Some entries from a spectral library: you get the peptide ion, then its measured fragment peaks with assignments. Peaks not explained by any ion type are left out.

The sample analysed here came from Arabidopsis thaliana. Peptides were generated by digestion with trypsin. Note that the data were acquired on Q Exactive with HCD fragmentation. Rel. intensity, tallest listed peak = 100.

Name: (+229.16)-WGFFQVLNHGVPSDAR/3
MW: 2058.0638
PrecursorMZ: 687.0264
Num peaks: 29
110.071 89 immonium H
120.080 84 immonium F
159.092 7 immonium W
175.118 25 y(1)
195.087 9 int. HG
197.128 6 int. VP
230.169 78 whole tag
246.155 100 y(2)
276.137 11 int. FQ
416.251 8 b(1)
528.241 8 y(5)-17
545.264 37 y(5)
592.337 7 a(3)
620.336 63 b(3)
644.332 12 y(6)
701.355 41 y(7)
708.372 9 b(10)^2
739.413 9 a(4)
767.404 32 b(4)
838.420 12 y(8)
867.464 12 a(5)
868.482 6 a(5) 13C
895.460 64 b(5)
952.451 20 y(9)
966.540 6 a(6)
994.536 28 b(6)
1065.543 7 y(10)
1107.620 14 b(7)
1221.657 13 b(8)
Conf.: 0.99

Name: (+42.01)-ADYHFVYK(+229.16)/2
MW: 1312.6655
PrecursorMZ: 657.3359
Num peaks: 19
110.071 100 immonium H
114.055 5 b(1)
120.080 16 immonium F
136.075 45 immonium Y
229.082 5 b(2)
230.169 37 whole tag
257.139 5 int. HF-28
285.135 9 int. HF
301.129 7 int. YH
376.274 27 y(1)
448.193 4 int. YHF
501.205 8 a(4)
511.185 3 b(4)-18
529.205 17 b(4)
539.339 32 y(2)
638.405 28 y(3)
676.273 4 b(5)
785.472 33 y(4)
922.544 4 y(5)
Conf.: 0.99